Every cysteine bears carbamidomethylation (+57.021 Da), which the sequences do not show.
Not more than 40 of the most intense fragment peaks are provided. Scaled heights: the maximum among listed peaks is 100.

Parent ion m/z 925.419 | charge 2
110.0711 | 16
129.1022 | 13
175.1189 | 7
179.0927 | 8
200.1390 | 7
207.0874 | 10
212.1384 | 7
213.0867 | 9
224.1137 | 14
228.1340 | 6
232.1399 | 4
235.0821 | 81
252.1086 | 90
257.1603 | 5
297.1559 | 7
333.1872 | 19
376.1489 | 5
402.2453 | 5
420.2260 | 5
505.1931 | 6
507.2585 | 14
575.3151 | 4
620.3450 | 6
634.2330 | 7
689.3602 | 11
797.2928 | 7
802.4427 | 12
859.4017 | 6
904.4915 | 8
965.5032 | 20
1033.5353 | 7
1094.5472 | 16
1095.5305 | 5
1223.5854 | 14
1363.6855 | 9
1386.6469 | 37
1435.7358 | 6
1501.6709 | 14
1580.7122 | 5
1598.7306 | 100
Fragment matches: y1 at 175.12 | y3 at 333.19 | y5 at 575.32 | y6 at 689.36 | y7 at 802.44 | y8 at 965.50 | y9 at 1094.55 | y10 at 1223.59 | y11 at 1386.65 | y12 at 1501.67 | y13 at 1598.73 | b2 at 252.11 | y13-H2O at 1580.71 | y14-H2O²⁺ at 859.40 | b2-NH3 at 235.08 | a2 at 224.11 | int IN-CO at 200.14 | int PD at 213.09 | int IN at 228.13 | int PDY at 376.15 | int PDYE at 505.19 | int PDYEE at 634.23 | int PDYEEY at 797.29 | H immonium at 110.07
Assignment: NHPDYEEYINLEGTR
Reliability: confident, 99%
Mods: none; Calculated mass: 1848.8279 Da; Share of listed intensity explained: 82%; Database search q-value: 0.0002; Measured neutral mass: 1848.823 Da; Order not shown by the fragments: N1-H2, L11-E12, G13-T14

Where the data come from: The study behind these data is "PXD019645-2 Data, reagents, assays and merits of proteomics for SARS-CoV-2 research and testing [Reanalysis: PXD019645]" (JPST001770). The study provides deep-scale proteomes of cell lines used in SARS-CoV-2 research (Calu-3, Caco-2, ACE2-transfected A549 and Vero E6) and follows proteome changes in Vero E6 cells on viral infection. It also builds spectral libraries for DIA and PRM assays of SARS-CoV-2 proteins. Proteolysis was carried out with trypsin. The mass spectrometer was Orbitrap Fusion Lumos.